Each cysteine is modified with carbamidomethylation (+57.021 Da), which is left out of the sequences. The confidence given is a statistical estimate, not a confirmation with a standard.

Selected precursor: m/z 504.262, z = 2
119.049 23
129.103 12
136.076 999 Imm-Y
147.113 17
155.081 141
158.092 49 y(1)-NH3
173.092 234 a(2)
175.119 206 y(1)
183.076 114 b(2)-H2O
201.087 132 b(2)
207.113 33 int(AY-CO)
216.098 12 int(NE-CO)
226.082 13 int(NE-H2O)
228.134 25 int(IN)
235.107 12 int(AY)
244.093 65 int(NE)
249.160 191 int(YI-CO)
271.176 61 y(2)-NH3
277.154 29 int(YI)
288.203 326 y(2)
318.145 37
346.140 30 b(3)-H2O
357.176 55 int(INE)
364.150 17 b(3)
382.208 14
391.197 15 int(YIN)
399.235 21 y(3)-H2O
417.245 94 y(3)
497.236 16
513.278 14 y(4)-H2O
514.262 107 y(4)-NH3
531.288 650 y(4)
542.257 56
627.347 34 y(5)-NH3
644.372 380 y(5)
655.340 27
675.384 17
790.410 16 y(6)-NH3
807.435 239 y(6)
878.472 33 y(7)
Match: EAYINELR
Conf.: secure, 99%
Matched intensity: 92%

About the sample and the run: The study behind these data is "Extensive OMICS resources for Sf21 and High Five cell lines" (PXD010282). Organisms in this study: Spodoptera frugiperda and Trichoplusia ni. Experimental condition: strain: Sf21; material: cells; extract: tryptic peptides, high pH reversed-phase prefractionated; method: MaxQuant Andromeda peak list, HCD FTMS. The digest was prepared with trypsin. Charge deconvolution was applied to those fragments whose charge was readable.